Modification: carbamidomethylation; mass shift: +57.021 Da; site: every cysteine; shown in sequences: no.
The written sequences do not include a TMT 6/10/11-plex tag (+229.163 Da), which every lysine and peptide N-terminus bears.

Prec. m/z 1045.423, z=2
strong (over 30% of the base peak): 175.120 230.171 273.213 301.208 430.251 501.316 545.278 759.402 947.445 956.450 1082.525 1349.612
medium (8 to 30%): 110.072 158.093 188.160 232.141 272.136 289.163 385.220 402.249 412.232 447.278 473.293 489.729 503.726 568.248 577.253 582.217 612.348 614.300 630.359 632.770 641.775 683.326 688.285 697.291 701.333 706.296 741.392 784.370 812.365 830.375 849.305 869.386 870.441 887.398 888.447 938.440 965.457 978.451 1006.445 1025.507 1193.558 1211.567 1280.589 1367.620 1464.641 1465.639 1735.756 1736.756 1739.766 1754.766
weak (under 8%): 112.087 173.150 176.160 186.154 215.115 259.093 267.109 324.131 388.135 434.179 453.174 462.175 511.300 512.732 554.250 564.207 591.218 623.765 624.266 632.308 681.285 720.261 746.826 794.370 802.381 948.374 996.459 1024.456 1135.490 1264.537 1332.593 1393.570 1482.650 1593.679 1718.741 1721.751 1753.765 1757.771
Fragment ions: 545.278 = b3, 230.171 = tag ion, 501.316 = y5, 430.251 = b2, 301.208 = b1, 273.213 = a1, 1082.525 = y10, 759.402 = y7, 175.120 = y1, 630.359 = y6, 289.163 = y3, 110.072 = immonium H, 614.300 = b4-98, 402.249 = y4, 1025.507 = y9, 158.093 = y1-17, 888.447 = y8, 272.136 = y3-17, 741.392 = y7-18, 1280.589 = y12-98, 1211.567 = y11, 1193.558 = y11-18, 870.441 = y8-18, 612.348 = y6-18, 385.220 = y4-17, 232.141 = y2, 112.087 = immonium R-17, 324.131 = int(EGH), 453.174 = int(EGHE), 388.135 = int(EEE), 215.115 = y2-17, 267.109 = int(HE), 259.093 = int(EE)
Best match: AEDS[Phospho]S[Phospho]EGHEEEVLGGR
Reliability: almost certain
Chemical formula: C75[13C]4H127N22[15N]O39P2
Monoisotopic mass: 2088.8241 Da
Explained intensity: 51%
Bonds covered: 14 of 15
Protein: Receptor-type tyrosine-protein phosphatase-like N (Ptprn, Q60673)
Organism: Mus musculus
Measured neutral mass: 2088.831 Da

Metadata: The material is from Mus musculus. The sample: strain: C57BL/6J; material: pancreatic islets.